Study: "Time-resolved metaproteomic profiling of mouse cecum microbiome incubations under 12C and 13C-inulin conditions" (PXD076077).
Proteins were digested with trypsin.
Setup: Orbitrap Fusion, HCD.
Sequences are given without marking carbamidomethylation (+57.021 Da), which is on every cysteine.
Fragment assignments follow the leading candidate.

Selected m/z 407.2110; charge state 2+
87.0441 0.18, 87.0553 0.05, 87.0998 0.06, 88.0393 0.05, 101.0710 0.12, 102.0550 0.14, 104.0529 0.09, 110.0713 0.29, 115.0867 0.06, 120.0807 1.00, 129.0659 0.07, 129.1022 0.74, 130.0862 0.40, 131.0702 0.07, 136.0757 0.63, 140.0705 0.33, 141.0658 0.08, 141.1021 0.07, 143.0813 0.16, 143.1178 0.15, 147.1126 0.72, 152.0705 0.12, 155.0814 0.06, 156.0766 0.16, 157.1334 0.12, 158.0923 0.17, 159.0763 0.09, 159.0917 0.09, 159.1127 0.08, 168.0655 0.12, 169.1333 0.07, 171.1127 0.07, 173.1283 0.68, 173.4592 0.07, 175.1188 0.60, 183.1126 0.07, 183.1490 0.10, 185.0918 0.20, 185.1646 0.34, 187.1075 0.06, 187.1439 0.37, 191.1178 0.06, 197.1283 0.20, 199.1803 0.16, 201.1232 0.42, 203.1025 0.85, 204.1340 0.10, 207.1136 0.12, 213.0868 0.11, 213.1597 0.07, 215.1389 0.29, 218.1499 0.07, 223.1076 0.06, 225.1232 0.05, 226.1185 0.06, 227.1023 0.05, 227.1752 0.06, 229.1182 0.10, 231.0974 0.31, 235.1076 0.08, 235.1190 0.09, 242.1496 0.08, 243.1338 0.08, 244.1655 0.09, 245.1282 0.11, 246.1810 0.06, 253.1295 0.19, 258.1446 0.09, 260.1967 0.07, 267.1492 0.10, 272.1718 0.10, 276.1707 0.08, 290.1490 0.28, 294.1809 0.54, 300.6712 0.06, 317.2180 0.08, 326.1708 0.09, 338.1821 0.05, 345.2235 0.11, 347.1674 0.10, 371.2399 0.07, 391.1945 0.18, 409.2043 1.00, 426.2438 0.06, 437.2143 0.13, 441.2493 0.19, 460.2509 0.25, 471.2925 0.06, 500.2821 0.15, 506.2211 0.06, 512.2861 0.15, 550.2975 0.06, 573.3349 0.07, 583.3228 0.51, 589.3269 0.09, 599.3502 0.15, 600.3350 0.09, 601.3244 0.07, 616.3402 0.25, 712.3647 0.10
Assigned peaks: 147.1126: y1 | 294.1809: y2 | 441.2493: y3 | 512.2861: y4 | 583.3228: y5 | 712.3647: y6 | 231.0974: b2 | 129.1022: y1-H2O | 130.0862: y1-NH3 | 276.1707: y2-H2O | 213.0868: b2-H2O | 203.1025: a2 | 290.1490: internal AAF | 437.2143: internal AAFF | 102.0550: imm(E) | 120.0807: imm(F)
Call: TEAAFFK - 0.99
Precursor error: +0.7 ppm
Share of listed intensity explained: 34%